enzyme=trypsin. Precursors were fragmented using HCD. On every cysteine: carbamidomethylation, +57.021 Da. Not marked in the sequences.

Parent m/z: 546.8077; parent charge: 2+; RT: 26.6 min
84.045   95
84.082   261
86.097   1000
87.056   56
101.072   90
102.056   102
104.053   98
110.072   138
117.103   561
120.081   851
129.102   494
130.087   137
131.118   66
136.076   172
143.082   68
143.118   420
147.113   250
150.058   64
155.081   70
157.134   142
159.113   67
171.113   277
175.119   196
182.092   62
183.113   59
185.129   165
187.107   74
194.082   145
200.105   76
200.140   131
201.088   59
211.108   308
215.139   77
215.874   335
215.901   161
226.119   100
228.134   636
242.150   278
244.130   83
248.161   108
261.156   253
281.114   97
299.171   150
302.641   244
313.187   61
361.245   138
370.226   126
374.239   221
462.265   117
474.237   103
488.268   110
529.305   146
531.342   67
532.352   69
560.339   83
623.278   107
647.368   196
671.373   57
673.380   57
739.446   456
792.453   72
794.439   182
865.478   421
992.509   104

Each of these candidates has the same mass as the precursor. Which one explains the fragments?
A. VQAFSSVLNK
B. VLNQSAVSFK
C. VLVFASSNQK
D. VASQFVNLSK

Option A: VQAFSSVLNK. Matched b and y ions per candidate: 9 for A, 1 for B, 1 for C and 3 for D.

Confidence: very high, 99%
Marked peaks: [(86.097, "immonium L/I"), (120.081, "immonium F"), (228.134, "b2"), (129.102, "y1-H2O"), (865.478, "y8"), (211.108, "b2-NH3"), (84.082, "immonium K-NH3"), (261.156, "y2"), (147.113, "y1"), (374.239, "y3"), (647.368, "y6"), (794.439, "y7"), (299.171, "b3"), (130.087, "y1-NH3"), (200.140, "a2"), (488.268, "y9-H2O^2"), (84.045, "immonium Q-NH3"), (101.072, "immonium Q"), (244.130, "y2-NH3"), (560.339, "y5"), (200.105, "QA internal"), (187.107, "SV internal"), (159.113, "SV-CO internal"), (87.056, "immonium N")]